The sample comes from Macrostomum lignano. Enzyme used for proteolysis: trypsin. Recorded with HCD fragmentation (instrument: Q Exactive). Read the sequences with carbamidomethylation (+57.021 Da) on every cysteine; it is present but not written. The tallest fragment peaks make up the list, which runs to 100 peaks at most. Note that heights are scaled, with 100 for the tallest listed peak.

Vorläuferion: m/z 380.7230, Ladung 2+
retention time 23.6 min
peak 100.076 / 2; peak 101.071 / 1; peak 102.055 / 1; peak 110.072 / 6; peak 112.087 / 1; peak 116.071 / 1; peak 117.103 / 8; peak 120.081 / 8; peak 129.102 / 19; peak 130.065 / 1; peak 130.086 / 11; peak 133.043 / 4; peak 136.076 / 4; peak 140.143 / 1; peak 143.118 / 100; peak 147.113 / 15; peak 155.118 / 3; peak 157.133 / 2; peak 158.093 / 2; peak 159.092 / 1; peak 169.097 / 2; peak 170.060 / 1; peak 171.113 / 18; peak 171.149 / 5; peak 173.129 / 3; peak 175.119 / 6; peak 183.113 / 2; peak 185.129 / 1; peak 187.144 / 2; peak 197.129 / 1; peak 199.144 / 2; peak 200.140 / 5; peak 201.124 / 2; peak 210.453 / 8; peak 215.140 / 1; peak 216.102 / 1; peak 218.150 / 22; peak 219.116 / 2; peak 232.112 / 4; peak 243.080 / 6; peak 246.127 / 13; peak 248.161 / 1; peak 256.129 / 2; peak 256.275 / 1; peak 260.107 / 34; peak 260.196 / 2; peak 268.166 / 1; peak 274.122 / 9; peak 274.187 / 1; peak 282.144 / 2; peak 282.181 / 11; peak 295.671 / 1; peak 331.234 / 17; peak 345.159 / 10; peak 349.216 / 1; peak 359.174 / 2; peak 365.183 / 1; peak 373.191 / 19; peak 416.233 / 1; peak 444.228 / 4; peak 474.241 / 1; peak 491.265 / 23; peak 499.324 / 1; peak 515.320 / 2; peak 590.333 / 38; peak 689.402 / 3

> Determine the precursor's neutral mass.
The m/z less the proton mass (1.00728), all multiplied by 2, is 759.431 Da.

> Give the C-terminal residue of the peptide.
Lysine (K)

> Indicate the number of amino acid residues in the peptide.
Its length is 7 residues.

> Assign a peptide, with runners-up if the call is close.
AVVCLAK (prob. 99%)

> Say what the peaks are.
- 143.118: a2
- 590.333: y5
- 260.107: int VC
- 491.265: y4
- 218.150: y2
- 129.102: y1-H2O
- 373.191: int VCL
- 171.113: b2
- 331.234: y3
- 147.113: y1
- 246.127: int CL-CO
- 130.086: y1-NH3
- 345.159: int CLA
- 274.122: int CL
- 200.140: y2-H2O
- 171.149: int VV-CO
- 232.112: int VC-CO
- 133.043: imm C(cam)
- 444.228: int VCLA
- 689.402: y6
- 359.174: int VVC
- 201.124: y2-NH3
- 157.133: int LA-CO
- 199.144: int VV
- 185.129: int LA
- 474.241: y4-NH3
- 295.671: y5++

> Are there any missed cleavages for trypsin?
The peptide contains none.

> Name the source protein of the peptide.
Ig-like domain-containing protein (A0A1I8I158), residues 302 to 308; it is shared, with other genes numbering 2.